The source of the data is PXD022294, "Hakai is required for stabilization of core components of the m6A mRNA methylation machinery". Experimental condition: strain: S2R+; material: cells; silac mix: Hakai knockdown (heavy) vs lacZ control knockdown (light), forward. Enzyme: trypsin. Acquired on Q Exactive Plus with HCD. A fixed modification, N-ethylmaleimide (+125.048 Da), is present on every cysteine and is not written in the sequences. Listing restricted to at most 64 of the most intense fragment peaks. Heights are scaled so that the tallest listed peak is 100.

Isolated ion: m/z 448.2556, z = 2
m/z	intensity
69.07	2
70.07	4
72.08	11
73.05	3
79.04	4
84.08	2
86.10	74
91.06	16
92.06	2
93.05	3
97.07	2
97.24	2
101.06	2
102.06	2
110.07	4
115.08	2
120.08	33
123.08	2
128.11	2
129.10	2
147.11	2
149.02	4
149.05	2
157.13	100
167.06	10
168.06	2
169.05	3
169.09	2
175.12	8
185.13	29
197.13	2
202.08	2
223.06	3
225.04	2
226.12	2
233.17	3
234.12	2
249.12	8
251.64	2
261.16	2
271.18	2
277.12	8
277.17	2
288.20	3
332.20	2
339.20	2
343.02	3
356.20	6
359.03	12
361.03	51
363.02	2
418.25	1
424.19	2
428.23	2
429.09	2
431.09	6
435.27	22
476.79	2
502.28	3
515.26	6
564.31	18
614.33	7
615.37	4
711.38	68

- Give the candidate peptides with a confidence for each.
  AIFEFLR
Match confidence: highly likely

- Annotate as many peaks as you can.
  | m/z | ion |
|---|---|
| 175.12 | y1 |
| 288.20 | y2 |
| 435.27 | y3 |
| 564.31 | y4 |
| 711.38 | y5 |
| 356.20 | y5++ |
| 185.13 | b2 |
| 332.20 | b3 |
| 271.18 | y2-NH3 |
| 418.25 | y3-NH3 |
| 157.13 | a2 |
| 233.17 | int(IF-CO) |
| 249.12 | int(FE-CO) |
| 261.16 | int(IF) |
| 277.12 | int(FE) |
| 424.19 | int(FEF) |
| 86.10 | Imm-L/I |
| 102.06 | Imm-E |
| 120.08 | Imm-F |

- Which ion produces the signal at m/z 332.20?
  The signal at m/z 332.20 is annotated b3: the first 3 residues (AIF), charge 1+.